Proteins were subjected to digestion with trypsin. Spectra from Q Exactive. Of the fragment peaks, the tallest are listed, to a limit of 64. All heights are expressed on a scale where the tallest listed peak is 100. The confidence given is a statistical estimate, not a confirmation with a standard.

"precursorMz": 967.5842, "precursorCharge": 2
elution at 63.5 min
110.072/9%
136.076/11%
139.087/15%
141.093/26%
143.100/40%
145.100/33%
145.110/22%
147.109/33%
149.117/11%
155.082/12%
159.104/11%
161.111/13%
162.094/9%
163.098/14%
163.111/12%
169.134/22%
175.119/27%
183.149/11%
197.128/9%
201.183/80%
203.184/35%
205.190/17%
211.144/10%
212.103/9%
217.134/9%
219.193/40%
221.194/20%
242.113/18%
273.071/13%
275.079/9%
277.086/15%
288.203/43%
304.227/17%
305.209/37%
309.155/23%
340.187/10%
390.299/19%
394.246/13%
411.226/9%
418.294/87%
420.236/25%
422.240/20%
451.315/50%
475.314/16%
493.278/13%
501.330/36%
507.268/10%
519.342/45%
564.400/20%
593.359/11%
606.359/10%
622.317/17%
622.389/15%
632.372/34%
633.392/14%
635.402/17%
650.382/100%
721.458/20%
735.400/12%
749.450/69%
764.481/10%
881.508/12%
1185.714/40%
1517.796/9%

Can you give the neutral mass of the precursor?
1933.154 Da, the result of (m/z minus 1.00728) times 2.

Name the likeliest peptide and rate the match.
1. [iTRAQ8plex]-LTMVPPNIAELK[iTRAQ8plex] | 0.99

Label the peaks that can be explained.
| m/z | ion |
|---|---|
| 305.209 | intact tag |
| 309.155 | PPN internal |
| 390.299 | a1 |
| 418.294 | b1 |
| 422.240 | PPNI internal |
| 451.315 | y1 |
| 493.278 | PPNIA internal |
| 501.330 | b2-H2O |
| 519.342 | b2 |
| 564.400 | y2 |
| 593.359 | y8++ |
| 622.317 | PPNIAE internal |
| 622.389 | a3 |
| 632.372 | b3-H2O |
| 650.382 | b3 |
| 721.458 | a4 |
| 749.450 | b4 |
| 764.481 | y4 |
| 1185.714 | y8 |

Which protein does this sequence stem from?
Ras suppressor protein 1 (RSU1, Q15404), residues 52 to 63.

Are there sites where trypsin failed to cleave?
No.